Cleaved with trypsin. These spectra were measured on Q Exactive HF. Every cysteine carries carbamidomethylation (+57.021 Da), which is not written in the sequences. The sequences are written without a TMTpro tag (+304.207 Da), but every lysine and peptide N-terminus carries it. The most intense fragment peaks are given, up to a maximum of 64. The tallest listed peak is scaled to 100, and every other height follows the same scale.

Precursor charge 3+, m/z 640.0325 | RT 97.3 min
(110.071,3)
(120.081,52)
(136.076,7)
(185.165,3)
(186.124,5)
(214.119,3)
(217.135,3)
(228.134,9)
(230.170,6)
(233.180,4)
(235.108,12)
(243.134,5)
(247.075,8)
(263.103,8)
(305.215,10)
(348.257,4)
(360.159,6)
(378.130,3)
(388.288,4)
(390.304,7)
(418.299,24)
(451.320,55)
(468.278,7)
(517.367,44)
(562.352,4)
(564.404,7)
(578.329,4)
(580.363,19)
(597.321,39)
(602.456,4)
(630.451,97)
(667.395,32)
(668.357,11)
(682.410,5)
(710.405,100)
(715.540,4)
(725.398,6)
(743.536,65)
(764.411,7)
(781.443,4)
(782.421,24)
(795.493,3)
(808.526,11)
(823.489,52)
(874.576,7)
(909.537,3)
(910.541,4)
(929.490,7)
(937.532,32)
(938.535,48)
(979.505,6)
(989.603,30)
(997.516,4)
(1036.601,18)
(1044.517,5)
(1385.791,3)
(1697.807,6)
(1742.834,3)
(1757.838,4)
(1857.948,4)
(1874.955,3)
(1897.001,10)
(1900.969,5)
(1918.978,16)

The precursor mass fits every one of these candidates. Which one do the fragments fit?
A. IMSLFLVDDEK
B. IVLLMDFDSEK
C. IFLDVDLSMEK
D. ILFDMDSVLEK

Answer: B (IVLLMDFDSEK).

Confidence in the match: 99%
Peak annotations: 451.320 [y1] | 580.363 [y2] | 667.395 [y3] | 782.421 [y4] | 929.490 [y5] | 1044.517 [y6] | 418.299 [b1] | 517.367 [b2] | 630.451 [b3] | 743.536 [b4] | 874.576 [b5] | 989.603 [b6] | 562.352 [y2-H2O] | 764.411 [y4-H2O] | 390.304 [a1] | 602.456 [a3] | 715.540 [a4] | 235.108 [int DF-CO] | 247.075 [int MD] | 263.103 [int DF] | 360.159 [int LMD] | 378.130 [int DFD] | 120.081 [imm. F] | 305.215 [cleaved tag]